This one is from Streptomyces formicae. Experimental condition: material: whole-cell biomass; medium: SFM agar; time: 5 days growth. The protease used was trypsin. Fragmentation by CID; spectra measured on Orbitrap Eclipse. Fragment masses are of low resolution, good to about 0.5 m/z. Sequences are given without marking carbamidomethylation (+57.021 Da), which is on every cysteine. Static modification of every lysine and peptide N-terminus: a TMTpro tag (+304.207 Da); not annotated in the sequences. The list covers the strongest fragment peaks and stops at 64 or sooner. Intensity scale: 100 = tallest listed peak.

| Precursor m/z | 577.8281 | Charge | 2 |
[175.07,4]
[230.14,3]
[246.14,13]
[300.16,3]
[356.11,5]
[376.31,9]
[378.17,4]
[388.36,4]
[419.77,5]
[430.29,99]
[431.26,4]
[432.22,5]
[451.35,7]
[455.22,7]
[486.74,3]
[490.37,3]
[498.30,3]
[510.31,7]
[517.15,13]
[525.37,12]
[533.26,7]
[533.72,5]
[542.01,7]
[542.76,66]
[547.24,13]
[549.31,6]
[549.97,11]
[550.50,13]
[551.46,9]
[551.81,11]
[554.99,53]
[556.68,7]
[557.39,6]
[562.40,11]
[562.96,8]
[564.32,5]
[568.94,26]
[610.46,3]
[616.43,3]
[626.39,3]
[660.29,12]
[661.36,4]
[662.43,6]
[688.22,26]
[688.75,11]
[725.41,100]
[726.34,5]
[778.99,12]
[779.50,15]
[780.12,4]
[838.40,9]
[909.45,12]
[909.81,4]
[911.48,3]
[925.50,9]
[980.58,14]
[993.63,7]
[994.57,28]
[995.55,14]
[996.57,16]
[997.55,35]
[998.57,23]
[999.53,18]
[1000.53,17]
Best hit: AYADLAAR
Confidence: confident
Modifications: only the fixed ones
Molecular formula: C45[13C]7H84N12[15N]2O15
Mass error: +0.0 ppm
Explained intensity: 36%
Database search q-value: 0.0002
Protein: Pyridoxine/pyridoxamine 5'-phosphate oxidase (pdxH, A0A291QA67)
Measured neutral mass: 1153.642 Da
Ion assignments:
m/z 175.07: y1
m/z 246.14: y2
m/z 430.29: y4
m/z 616.43: y6
m/z 779.50: y7
m/z 376.31: b1
m/z 610.46: b3
m/z 725.41: b4
m/z 838.40: b5
m/z 909.45: b6
m/z 980.58: b7
m/z 300.16: y3-NH3
m/z 568.94: precursor-H2O^2
m/z 431.26: y4 isotope
m/z 726.34: b4 isotope